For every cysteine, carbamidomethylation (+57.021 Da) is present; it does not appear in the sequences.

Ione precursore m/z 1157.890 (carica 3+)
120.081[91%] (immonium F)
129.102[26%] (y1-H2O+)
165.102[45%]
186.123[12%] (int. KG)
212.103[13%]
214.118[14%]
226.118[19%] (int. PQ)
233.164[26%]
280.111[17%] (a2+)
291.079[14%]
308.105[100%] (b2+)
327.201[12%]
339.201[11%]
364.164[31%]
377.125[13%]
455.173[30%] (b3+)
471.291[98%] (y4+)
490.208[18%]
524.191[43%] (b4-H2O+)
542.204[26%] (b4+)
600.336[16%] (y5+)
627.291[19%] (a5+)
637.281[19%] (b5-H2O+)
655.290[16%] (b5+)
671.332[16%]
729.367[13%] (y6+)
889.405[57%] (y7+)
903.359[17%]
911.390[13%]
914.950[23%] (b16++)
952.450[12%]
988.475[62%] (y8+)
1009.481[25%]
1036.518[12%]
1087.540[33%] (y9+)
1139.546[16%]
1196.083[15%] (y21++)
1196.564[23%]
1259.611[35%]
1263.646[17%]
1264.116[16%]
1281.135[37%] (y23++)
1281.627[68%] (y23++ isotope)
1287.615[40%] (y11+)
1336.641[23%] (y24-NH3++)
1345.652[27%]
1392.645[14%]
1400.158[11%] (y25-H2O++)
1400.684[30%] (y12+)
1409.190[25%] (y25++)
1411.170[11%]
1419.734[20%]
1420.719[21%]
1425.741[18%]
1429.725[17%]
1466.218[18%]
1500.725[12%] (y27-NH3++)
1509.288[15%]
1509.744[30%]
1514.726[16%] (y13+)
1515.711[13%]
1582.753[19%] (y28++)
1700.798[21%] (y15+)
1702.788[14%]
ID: FCFSIQQGLNADYVKGENLEAVVCEEPQVK, firm
Modified residues: only the fixed ones | Protein match: CD99 antigen-like protein 2 (CD99L2, Q8TCZ2) | Taxon: Homo sapiens | Measured neutral mass: 3470.648 Da | Residues the ladder does not order: F1-C2, G8-L9, N10-K15, E20-A21, P27-K30

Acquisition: The sample comes from Homo sapiens. Conditions of this sample: extract: whole proteome; method: triplex SILAC (light/medium/heavy), basic reversed-phase fractionation, Q Exactive; silac mix: light lenalidomide 1 uM, medium lenalidomide 10 uM, heavy DMSO; fraction: 13. The proteins had been digested by trypsin. The fragments were produced by HCD.